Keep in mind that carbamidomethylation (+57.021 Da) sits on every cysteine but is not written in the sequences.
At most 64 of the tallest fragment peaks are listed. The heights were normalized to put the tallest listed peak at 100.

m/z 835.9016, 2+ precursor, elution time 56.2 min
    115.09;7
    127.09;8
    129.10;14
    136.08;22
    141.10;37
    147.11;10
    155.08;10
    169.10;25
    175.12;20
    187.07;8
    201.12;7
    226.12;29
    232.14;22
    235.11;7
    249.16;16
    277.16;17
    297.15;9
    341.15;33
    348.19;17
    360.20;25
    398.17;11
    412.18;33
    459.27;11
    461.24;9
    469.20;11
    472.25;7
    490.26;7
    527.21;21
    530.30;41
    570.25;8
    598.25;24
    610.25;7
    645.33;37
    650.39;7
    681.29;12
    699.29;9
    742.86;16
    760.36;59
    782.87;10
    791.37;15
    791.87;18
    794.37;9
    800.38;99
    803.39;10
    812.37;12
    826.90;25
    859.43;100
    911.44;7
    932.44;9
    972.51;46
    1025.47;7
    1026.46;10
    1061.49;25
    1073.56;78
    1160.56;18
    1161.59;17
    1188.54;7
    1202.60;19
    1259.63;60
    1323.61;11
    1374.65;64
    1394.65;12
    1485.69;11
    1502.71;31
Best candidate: APQDGETIVDDAVQGR, very strong, 99%
Intensity explained: 79%; Protein match: Glutamate--tRNA ligase (gltX, A0A3G8MBL0)
Peak identities:
    115.09;7 = ?
    127.09;8 = ?
    129.10;14 = ?
    136.08;22 = ?
    141.10;37 = a2
    147.11;10 = ?
    155.08;10 = ?
    169.10;25 = b2
    175.12;20 = y1
    187.07;8 = int. GE
    201.12;7 = ?
    226.12;29 = int. PQ
    232.14;22 = y2
    235.11;7 = ?
    249.16;16 = ?
    277.16;17 = ?
    297.15;9 = b3
    341.15;33 = int. PQD
    348.19;17 = ?
    360.20;25 = y3
    398.17;11 = int. PQDG
    412.18;33 = b4
    459.27;11 = y4
    461.24;9 = ?
    469.20;11 = b5
    472.25;7 = ?
    490.26;7 = ?
    527.21;21 = int. PQDGE
    530.30;41 = y5
    570.25;8 = a6
    598.25;24 = b6
    610.25;7 = ?
    645.33;37 = y6
    650.39;7 = ?
    681.29;12 = b7-H2O
    699.29;9 = b7
    742.86;16 = y14-H2O++
    760.36;59 = y7
    782.87;10 = ?
    791.37;15 = y15-H2O++
    791.87;18 = y15-NH3++
    794.37;9 = b8-H2O
    800.38;99 = y15++
    803.39;10 = ?
    812.37;12 = b8
    826.90;25 = precursor-H2O++
    859.43;100 = y8
    911.44;7 = b9
    932.44;9 = ?
    972.51;46 = y9
    1025.47;7 = ?
    1026.46;10 = b10
    1061.49;25 = ?
    1073.56;78 = y10
    1160.56;18 = ?
    1161.59;17 = ?
    1188.54;7 = ?
    1202.60;19 = y11
    1259.63;60 = y12
    1323.61;11 = ?
    1374.65;64 = y13
    1394.65;12 = ?
    1485.69;11 = y14-NH3
    1502.71;31 = y14

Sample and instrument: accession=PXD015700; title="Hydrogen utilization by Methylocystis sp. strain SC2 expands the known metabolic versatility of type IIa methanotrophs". In terms of species, the sample is from Methylocystis hydrogenophila. Experimental condition: strain: SC2; material: cells. enzyme=trypsin. Run on Q Exactive.